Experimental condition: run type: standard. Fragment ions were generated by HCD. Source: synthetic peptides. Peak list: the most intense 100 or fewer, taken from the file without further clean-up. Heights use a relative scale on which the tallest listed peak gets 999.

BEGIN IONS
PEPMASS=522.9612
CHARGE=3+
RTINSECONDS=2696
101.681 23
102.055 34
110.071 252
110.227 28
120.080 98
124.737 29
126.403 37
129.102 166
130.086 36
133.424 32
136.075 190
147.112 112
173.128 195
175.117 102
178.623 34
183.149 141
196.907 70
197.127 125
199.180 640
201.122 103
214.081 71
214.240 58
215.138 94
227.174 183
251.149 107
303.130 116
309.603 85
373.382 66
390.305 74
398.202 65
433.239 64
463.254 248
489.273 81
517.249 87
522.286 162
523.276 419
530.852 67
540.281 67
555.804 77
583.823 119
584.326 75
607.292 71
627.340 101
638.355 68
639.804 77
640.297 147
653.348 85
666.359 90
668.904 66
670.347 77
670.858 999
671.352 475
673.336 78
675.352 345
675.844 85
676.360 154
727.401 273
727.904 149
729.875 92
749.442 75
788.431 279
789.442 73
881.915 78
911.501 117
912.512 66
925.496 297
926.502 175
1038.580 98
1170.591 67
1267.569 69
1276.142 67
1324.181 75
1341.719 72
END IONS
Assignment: ILSSGALHLWNVTR
Confidence: very strong, 99%
Lower-ranked matches: -
Chemical formula: C71H115N21O19
Precursor error: -3.8 ppm
Explained intensity: 52%
Observed mass: 1565.862 Da
Stretches of unproven order: G5-A6, N11-T13
Interpreted peaks: 670.858 (y12 2+) | 199.180 (a2) | 675.352 (y5) | 925.496 (y7) | 788.431 (y6) | 727.401 (y13 2+) | 110.071 (immonium H) | 463.254 (y7 2+) | 173.128 (LS-CO internal) | 227.174 (b2) | 926.502 (y7 isotope) | 676.360 (y5 isotope) | 727.904 (y13 2+ isotope) | 583.823 (y10 2+) | 303.130 (SSGA internal) | 251.149 (LH internal) | 201.122 (LS internal) | 175.117 (y1) | 627.340 (y11 2+) | 1038.580 (y8) | 489.273 (y4) | 584.326 (y10 2+ isotope)